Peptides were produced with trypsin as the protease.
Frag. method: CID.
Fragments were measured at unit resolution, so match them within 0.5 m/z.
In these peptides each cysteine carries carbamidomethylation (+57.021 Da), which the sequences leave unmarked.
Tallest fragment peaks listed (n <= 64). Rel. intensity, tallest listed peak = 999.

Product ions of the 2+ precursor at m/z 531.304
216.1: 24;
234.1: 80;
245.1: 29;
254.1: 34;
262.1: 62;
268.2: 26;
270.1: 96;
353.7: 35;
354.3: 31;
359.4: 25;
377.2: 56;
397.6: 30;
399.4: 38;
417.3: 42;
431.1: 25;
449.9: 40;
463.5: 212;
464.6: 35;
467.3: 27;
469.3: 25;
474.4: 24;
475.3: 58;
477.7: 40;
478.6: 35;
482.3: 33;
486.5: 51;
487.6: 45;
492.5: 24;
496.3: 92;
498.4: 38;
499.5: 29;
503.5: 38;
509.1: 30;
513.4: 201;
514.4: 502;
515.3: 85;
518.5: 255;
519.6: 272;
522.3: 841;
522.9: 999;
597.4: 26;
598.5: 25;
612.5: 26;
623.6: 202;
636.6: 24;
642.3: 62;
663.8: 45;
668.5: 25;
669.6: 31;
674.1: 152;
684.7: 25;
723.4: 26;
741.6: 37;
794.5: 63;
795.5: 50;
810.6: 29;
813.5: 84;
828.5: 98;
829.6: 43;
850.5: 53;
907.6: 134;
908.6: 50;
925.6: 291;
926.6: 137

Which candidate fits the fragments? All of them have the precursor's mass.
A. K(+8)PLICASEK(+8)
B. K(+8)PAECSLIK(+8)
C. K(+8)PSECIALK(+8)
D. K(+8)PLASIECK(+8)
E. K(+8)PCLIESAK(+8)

(C)
b and y ions matched to peaks: 5 for A, 8 for B, 12 for C, 5 for D and 7 for E.

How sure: secure
Identified fragments: 268.2 [y2], 612.5 [y5], 741.6 [y6], 828.5 [y7], 925.6 [y8], 463.5 [y8^2+], 234.1 [b2], 723.4 [b6], 794.5 [b7], 907.6 [b8], 810.6 [y7-H2O], 522.3 [precursor-H2O^2+], 829.6 [y7 iso1], 926.6 [y8 iso1]